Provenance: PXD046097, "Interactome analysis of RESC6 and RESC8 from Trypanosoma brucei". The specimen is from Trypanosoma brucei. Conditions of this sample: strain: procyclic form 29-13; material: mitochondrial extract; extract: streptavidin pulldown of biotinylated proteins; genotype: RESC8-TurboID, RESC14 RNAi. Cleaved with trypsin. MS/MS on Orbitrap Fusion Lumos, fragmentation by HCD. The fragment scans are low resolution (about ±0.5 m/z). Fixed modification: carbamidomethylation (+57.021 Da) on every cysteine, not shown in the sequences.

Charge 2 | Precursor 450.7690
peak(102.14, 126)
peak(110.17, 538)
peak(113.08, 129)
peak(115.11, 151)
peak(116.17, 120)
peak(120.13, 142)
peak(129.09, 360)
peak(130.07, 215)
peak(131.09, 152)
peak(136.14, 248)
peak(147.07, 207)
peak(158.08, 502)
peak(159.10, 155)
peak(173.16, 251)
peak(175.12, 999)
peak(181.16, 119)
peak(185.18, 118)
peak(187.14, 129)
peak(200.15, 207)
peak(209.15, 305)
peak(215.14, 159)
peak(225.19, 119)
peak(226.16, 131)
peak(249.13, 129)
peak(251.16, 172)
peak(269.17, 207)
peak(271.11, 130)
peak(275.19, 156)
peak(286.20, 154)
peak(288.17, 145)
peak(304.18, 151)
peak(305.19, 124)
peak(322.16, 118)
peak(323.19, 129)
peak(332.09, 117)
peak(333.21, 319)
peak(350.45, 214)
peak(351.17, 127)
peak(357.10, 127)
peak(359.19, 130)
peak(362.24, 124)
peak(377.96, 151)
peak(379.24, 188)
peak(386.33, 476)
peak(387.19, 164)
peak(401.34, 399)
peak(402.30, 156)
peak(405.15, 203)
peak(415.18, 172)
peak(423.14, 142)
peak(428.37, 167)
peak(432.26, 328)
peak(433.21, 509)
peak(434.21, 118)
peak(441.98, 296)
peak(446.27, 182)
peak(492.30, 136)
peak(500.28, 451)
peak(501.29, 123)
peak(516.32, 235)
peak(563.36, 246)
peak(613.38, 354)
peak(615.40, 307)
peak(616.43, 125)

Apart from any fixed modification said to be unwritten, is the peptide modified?
No, none.

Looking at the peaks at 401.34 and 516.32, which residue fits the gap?
Peak-to-peak difference 114.98; matches aspartate (D), residue mass 115.03.

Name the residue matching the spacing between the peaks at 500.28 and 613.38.
Taking the difference yields 113.10, in agreement with leucine or isoleucine (L/I), residue mass 113.08.

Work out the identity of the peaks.
102.14 a1, 175.12 y1, 269.17 b2-17, 286.20 b2, 288.17 y2, 386.33 y6(2+), 401.34 y3, 441.98 precursor-18(2+), 500.28 b4, 501.29 b4+i, 516.32 y4, 613.38 b5, 615.40 y5, 616.43 y5+i

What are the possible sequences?
ERVDLLR (very high)

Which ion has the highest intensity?
m/z: 175.12 | Ion: y1 | Description: the last residue (R), charge 1+